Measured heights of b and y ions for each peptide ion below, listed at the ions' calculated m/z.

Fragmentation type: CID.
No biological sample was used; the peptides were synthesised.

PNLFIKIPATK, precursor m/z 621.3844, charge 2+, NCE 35
212.103=380 <b2>,248.160=130 <y2>,
319.198=40 <y3>,325.187=480 <b3>,
329.218=20 <y6++>,357.221=20 <b6++>,
385.760=60 <y7++>,413.763=20 <b7++>,
416.250=999 <y4>,459.295=90 <y8++>,
462.289=20 <b8++>,472.255=390 <b4>,
497.808=40 <b9++>,515.837=290 <y9++>,
529.334=529 <y5>,548.332=80 <b10++>,
572.858=350 <y10++>,585.340=450 <b5>,
657.429=769 <y6>,713.434=240 <b6>,
770.513=879 <y7>,826.519=709 <b7>,
917.582=919 <y8>,923.571=30 <b8>,
994.608=130 <b9>,1030.666=400 <y9>,
1095.656=210 <b10>,1144.709=60 <y10>

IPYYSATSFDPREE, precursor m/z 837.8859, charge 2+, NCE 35
530.257=999 <y4>,537.271=20 <b4>,
645.284=20 <y5>,695.340=20 <b6>,
764.359=30 <b13++>,781.344=50 <y13++>,
792.352=30 <y6>,796.388=20 <b7>,
879.384=60 <y7>,980.432=70 <y8>,
1030.488=20 <b9>,1051.469=40 <y9>,
1138.501=80 <y10>,1145.515=789 <b10>,
1301.564=40 <y11>,1464.628=20 <y12>

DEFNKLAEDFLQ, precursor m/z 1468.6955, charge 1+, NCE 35
506.188=40 <b4>,634.283=110 <b5>,
651.298=10 <y5>,722.336=10 <y6>,
747.367=400 <b6>,818.404=380 <b7>,
835.420=50 <y7>,947.447=340 <b8>,
963.515=120 <y8>,1062.474=519 <b9>,
1077.557=100 <y9>,1209.542=370 <b10>,
1224.626=160 <y10>,1322.626=999 <b11>,
1353.668=300 <y11>

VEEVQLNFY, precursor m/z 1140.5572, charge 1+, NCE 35
358.161=50 <b3>,457.229=40 <b4>,
556.277=30 <y4>,585.288=140 <b5>,
684.335=130 <y5>,698.372=230 <b6>,
783.404=60 <y6>,812.415=240 <b7>,
912.446=30 <y7>,959.483=999 <b8>

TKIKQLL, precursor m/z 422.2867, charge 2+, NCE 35
132.102=60 <y1>,230.150=370 <b2>,
245.186=70 <y2>,307.715=20 <y5++>,
343.234=360 <b3>,356.739=470 <b6++>,
371.763=140 <y6++>,373.245=70 <y3>,
471.329=70 <b4>,501.340=250 <y4>,
599.388=90 <b5>,614.424=999 <y5>,
712.472=210 <b6>,742.519=10 <y6>

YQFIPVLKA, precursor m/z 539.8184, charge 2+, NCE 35
218.150=40 <y2>,264.181=10 <y5++>,
292.129=420 <b2>,331.234=30 <y3>,
430.302=10 <y4>,439.198=200 <b3>,
458.287=50 <y8++>,495.295=50 <b8++>,
527.355=300 <y5>,552.282=100 <b4>,
640.439=170 <y6>,748.403=40 <b6>,
787.508=999 <y7>,861.487=140 <b7>

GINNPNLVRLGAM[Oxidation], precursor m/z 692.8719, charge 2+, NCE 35
237.090=50 <y2>,285.156=30 <b3>,
294.112=70 <y3>,399.199=110 <b4>,
407.196=220 <y4>,493.776=190 <y9++>,
496.251=30 <b5>,546.320=10 <b10++>,
550.798=90 <y10++>,563.297=999 <y5>,
574.830=30 <b11++>,607.819=220 <y11++>,
610.294=110 <b6>,662.365=599 <y6>,
664.361=40 <y12++>,723.378=130 <b7>,
775.449=120 <y7>,822.447=280 <b8>,
889.492=90 <y8>,978.548=300 <b9>,
986.545=839 <y9>,1091.632=200 <b10>,
1100.588=120 <y10>,1148.653=90 <b11>,
1214.631=20 <y11>,1219.691=150 <b12>